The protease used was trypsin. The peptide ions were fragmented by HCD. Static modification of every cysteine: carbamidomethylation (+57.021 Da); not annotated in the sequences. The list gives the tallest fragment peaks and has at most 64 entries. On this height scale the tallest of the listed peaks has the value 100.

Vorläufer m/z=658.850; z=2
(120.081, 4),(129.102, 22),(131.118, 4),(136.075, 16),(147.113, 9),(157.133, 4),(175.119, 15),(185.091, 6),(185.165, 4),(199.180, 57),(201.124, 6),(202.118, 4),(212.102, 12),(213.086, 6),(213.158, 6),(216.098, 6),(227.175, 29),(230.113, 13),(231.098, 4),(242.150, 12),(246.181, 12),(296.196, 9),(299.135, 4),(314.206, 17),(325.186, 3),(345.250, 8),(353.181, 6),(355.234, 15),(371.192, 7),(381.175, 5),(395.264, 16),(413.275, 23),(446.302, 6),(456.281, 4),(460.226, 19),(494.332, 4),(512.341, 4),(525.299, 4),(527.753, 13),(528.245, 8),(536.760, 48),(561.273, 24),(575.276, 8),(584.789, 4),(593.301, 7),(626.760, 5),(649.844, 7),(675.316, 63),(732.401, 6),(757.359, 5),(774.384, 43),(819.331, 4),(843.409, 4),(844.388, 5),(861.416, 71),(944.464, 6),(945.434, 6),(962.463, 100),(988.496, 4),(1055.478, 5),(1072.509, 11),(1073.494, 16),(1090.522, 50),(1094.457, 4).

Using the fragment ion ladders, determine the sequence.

With m/z 658.850 and charge 2+, the precursor has a neutral mass of 1315.685 Da.

y ions, from the C-terminus, starting at water plus a proton (19.018):
y1 175.119: +156.101 = R
y? 460.226: +285.107 = an unread stretch
y? 561.273: +101.047 = T
y? 675.316: +114.043 = N
y? 774.384: +99.068 = V
y? 861.416: +87.032 = S
y? 962.463: +101.047 = T
y? 1090.522: +128.059 = Q
MH+ exceeds the last y ion by 226.17, corresponding to a mass that would fit L/I + L/I

Reading the b ions from the N-terminus, with a proton (1.007) as the start:
b2 227.175: +226.168 = a mass that would fit L/I + L/I
b3 355.234: +128.059 = Q
b4 456.281: +101.047 = T

Reading, N- to C-terminus: [226.168 Da]QTSVNT[285.107 Da]R (unresolved stretches are given as masses).

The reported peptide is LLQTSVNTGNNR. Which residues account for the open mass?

226.168 Da is LL, whose residues add up to 226.168.
285.107 Da is GNN, whose residues add up to 285.107.
Its calculated mass is 1315.684 Da, and the precursor gives 1315.685.

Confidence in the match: firm
Peak annotations: 962.463 y9; 861.416 y8; 675.316 y6; 199.180 a2; 1090.522 y10; 536.760 y10-H2O++; 774.384 y7; 227.175 b2; 561.273 y5; 460.226 y4; 1073.494 y10-NH3; 175.119 y1; 355.234 b3; 230.113 QT internal; 212.102 QT-H2O internal; 242.150 LQ internal; 1072.509 y10-H2O; 649.844 precursor-H2O++; 593.301 y11-H2O++; 216.098 NT internal; 945.434 y9-NH3; 844.388 y8-NH3; 757.359 y7-NH3; 202.118 QT-CO internal; 843.409 y8-H2O; 525.299 b5-H2O; 456.281 b4